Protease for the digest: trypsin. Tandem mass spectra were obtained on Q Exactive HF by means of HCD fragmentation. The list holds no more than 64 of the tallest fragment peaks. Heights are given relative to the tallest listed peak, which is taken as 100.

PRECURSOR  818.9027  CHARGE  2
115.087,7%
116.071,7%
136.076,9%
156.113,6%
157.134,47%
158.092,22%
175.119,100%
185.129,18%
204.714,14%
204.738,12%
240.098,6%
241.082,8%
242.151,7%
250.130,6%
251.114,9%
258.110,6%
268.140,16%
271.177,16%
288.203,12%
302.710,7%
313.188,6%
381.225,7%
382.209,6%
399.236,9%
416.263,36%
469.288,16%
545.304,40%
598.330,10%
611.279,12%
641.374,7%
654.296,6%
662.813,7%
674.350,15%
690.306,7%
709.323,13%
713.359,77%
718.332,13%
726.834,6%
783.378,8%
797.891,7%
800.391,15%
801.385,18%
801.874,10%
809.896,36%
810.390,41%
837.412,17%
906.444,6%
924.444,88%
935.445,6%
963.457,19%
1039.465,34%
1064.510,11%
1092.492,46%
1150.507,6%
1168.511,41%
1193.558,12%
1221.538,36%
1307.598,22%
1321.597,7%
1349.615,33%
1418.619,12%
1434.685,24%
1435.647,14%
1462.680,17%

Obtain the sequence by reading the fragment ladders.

The precursor, m/z 818.9027 with charge state 2+, has neutral mass 1635.791 Da.

y ions: C-terminus first, starting mass water plus a proton (19.018):
y1 175.119: +156.101 = R
y2 288.203: +113.084 = L/I
y3 416.263: +128.060 = Q
y4 545.304: +129.041 = E
y5 674.350: +129.046 = E
y6 837.412: +163.062 = Y
y7 924.444: +87.032 = S
y8 1039.465: +115.021 = D
y9 1168.511: +129.046 = E
End of the y ladder to MH+: 468.29 = residues left unassigned

b ions in order from the N-terminus, measured from a proton (1.007):
b2 185.129: +184.122 = a mass that would fit A + L/I
b3 313.188: +128.059 = Q
b4 469.288: +156.100 = R
b5 598.330: +129.042 = E
b6 713.359: +115.029 = D
b7 800.391: +87.032 = S
b8 963.457: +163.066 = Y
b9 1092.492: +129.035 = E
b10 1221.538: +129.046 = E
b11 1349.615: +128.077 = Q
b12 1462.680: +113.065 = L/I
What remains between the final b ion and the whole peptide (MH+, less water)? 156.11 = R

Result: (184.122 Da)QREDSYEEQLR, incomplete where a mass is shown. Leu and Ile weigh the same, so both are written L.

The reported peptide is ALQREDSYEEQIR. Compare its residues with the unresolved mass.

184.122 = AL (calculated 184.121)
The peptide's calculated mass is 1635.785 Da.

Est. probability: 0.99
Ion assignments: immonium Y 136.08 | a2 157.13 | y1-NH3 158.09 | y1 175.12 | b2 185.13 | internal EQ-H2O 240.10 | internal LQ 242.15 | internal EQ 258.11 | y2-NH3 271.18 | y2 288.20 | b3 313.19 | y3-NH3 399.24 | y3 416.26 | b4 469.29 | y4 545.30 | b5 598.33 | b10(2+) 611.28 | y10-NH3(2+) 654.30 | y10(2+) 662.81 | y5 674.35 | b6 713.36 | y11-NH3(2+) 718.33 | y11(2+) 726.83 | y12(2+) 783.38 | b7 800.39 | prec-H2O(2+) 809.90 | prec-NH3(2+) 810.39 | y6 837.41 | y7-H2O 906.44 | y7 924.44 | b8 963.46 | y8 1039.47 | b9 1092.49 | y9-H2O 1150.51 | y9 1168.51 | b10 1221.54 | y10-NH3 1307.60 | a11 1321.60 | b11 1349.62 | a12 1434.69 | y11-NH3 1435.65 | b12 1462.68